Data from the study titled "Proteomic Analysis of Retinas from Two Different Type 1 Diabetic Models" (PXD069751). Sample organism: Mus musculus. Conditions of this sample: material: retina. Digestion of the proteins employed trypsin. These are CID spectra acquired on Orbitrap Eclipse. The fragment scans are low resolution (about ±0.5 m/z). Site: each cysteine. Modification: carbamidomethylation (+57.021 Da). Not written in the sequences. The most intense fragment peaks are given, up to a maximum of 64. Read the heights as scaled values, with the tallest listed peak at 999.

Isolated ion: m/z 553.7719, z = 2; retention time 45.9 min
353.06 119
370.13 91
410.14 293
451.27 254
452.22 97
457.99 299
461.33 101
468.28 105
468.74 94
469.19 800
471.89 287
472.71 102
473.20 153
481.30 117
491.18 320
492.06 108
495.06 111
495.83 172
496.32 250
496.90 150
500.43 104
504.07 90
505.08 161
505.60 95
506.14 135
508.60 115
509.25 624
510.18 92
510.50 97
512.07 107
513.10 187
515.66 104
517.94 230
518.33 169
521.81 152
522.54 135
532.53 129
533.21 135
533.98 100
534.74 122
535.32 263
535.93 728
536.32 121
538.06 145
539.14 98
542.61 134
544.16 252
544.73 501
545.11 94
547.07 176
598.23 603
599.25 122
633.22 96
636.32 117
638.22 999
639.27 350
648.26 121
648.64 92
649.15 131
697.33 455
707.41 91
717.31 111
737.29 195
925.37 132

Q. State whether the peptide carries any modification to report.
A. No, none to report.

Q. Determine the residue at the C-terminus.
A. The residue is tyrosine (Y).

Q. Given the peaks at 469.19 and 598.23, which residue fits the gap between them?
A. The match is glutamate (E): gap 129.04, residue mass 129.04.

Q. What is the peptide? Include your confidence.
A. GNPTVEVDLY (prob. 0.99)

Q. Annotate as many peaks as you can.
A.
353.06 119 b4-NH3
370.13 91 b4
410.14 293 y3
451.27 254 none
452.22 97 none
457.99 299 none
461.33 101 none
468.28 105 none
468.74 94 none
469.19 800 b5
471.89 287 none
472.71 102 none
473.20 153 none
481.30 117 none
491.18 320 y4-H2O
492.06 108 y4-H2O M+1
495.06 111 none
495.83 172 none
496.32 250 none
496.90 150 none
500.43 104 none
504.07 90 none
505.08 161 none
505.60 95 none
506.14 135 none
508.60 115 none
509.25 624 y4
510.18 92 y4 M+1
510.50 97 none
512.07 107 none
513.10 187 none
515.66 104 none
517.94 230 none
518.33 169 none
521.81 152 none
522.54 135 none
532.53 129 none
533.21 135 none
533.98 100 none
534.74 122 none
535.32 263 none
535.93 728 none
536.32 121 none
538.06 145 none
539.14 98 none
542.61 134 none
544.16 252 none
544.73 501 prec-H2O^2+
545.11 94 none
547.07 176 none
598.23 603 b6
599.25 122 b6 M+1
633.22 96 none
636.32 117 none
638.22 999 y5
639.27 350 y5 M+1
648.26 121 none
648.64 92 none
649.15 131 none
697.33 455 b7
707.41 91 none
717.31 111 none
737.29 195 y6
925.37 132 b9

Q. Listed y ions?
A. y3, y4, y5 and y6.

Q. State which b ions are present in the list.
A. b4, b5, b6, b7 and b9.